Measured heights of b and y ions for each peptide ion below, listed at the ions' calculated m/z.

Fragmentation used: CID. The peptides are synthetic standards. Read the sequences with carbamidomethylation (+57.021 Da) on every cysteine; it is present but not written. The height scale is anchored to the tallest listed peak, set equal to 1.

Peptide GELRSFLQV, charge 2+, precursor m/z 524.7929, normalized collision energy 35
• 187.07 — 0.020 <b2+>
• 228.63 — 0.060 <b4++>
• 246.14 — 0.060 <y2+>
• 359.23 — 0.030 <y3+>
• 402.22 — 0.080 <b7++>
• 456.26 — 0.060 <b4+>
• 466.25 — 1.000 <b8++>
• 496.28 — 0.070 <y8++>
• 506.30 — 0.030 <y4+>
• 543.29 — 0.010 <b5+>
• 593.33 — 0.020 <y5+>
• 690.36 — 0.070 <b6+>
• 749.43 — 0.020 <y6+>
• 803.44 — 0.220 <b7+>
• 862.51 — 0.020 <y7+>
• 931.50 — 0.070 <b8+>

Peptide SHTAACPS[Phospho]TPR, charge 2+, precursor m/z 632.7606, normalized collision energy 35
• 225.10 — 1.000 <b2+>
• 234.61 — 0.020 <b5++>
• 272.17 — 0.230 <y2+>
• 319.14 — 0.030 <y5++>
• 326.15 — 0.260 <b3+>
• 363.16 — 0.020 <b7++>
• 373.22 — 0.160 <y3+>
• 397.18 — 0.240 <b4+>
• 399.15 — 0.020 <y6++>
• 446.65 — 0.030 <b8++>
• 468.22 — 0.380 <b5+>
• 470.19 — 0.100 <y8++>
• 497.18 — 0.030 <b9++>
• 520.72 — 0.110 <y9++>
• 540.22 — 0.570 <y4+>
• 545.70 — 0.170 <b10++>
• 589.24 — 0.230 <y10++>
• 628.25 — 0.030 <b6+>
• 637.27 — 0.020 <y5+>
• 725.30 — 0.060 <b7+>
• 797.30 — 0.290 <y6+>
• 868.34 — 0.370 <y7+>
• 892.30 — 0.160 <b8+>
• 939.38 — 0.450 <y8+>
• 993.35 — 0.130 <b9+>
• 1040.42 — 0.750 <y9+>
• 1090.40 — 0.030 <b10+>

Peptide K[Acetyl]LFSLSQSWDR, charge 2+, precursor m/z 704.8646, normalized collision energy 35
• 284.20 — 0.240 <b2+>
• 290.15 — 0.060 <y2+>
• 431.27 — 0.360 <b3+>
• 476.23 — 0.120 <y3+>
• 518.30 — 0.080 <b4+>
• 563.26 — 0.330 <y4+>
• 631.38 — 0.180 <b5+>
• 691.32 — 0.160 <y5+>
• 718.41 — 0.030 <b6+>
• 778.35 — 0.870 <y6+>
• 846.47 — 0.080 <b7+>
• 891.43 — 0.250 <y7+>
• 933.50 — 0.050 <b8+>
• 978.46 — 0.650 <y8+>
• 1119.58 — 0.030 <b9+>
• 1125.53 — 1.000 <y9+>
• 1234.61 — 0.060 <b10+>
• 1238.62 — 0.030 <y10+>

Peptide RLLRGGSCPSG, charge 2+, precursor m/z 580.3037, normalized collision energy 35
• 260.12 — 1.000 <y3+>
• 270.19 — 0.109 <b2+>
• 298.70 — 0.031 <b5++>
• 327.21 — 0.078 <b6++>
• 370.73 — 0.188 <b7++>
• 383.28 — 0.203 <b3+>
• 389.17 — 0.016 <y8++>
• 420.15 — 0.234 <y4+>
• 445.71 — 0.062 <y9++>
• 450.75 — 0.766 <b8++>
• 499.27 — 0.172 <b9++>
• 502.25 — 0.031 <y10++>
• 539.38 — 0.266 <b4+>
• 542.79 — 0.500 <b10++>
• 564.21 — 0.031 <y6+>
• 596.40 — 0.031 <b5+>
• 621.23 — 0.156 <y7+>
• 653.42 — 0.047 <b6+>
• 740.45 — 0.062 <b7+>
• 777.33 — 0.125 <y8+>
• 890.41 — 0.422 <y9+>
• 1003.50 — 0.609 <y10+>
• 1084.57 — 0.031 <b10+>